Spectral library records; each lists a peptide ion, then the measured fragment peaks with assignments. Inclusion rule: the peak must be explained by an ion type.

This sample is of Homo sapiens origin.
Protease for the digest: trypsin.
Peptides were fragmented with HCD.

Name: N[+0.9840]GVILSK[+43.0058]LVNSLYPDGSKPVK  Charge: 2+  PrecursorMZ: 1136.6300
[169.133,8] int PV-CO
[197.127,7] int PV
[201.123,9] int LS
[244.129,13] a3
[272.123,46] b3
[343.233,37] y3
[357.141,8] int PDGS
[357.212,18] a4
[372.225,9] int LSK[+43.0058]
[385.208,37] b4
[470.296,16] a5
[485.235,28] int PDGSK
[498.291,25] b5
[567.314,8] b6-H2O
[585.325,9] b6
[615.381,40] y6
[738.410,10] b7-H2O
[756.419,8] b7
[809.450,9] y8-H2O
[827.462,100] y8
[852.479,9] b8-NH3
[990.524,49] y9
[1103.607,15] y10
[1190.643,30] y11
[1287.651,11] y12-NH3
[1304.681,57] y12
[1403.752,51] y13
[1516.832,35] y14
[1757.926,10] y16-NH3
[1774.955,10] y16
Assignment confidence: very high, 99%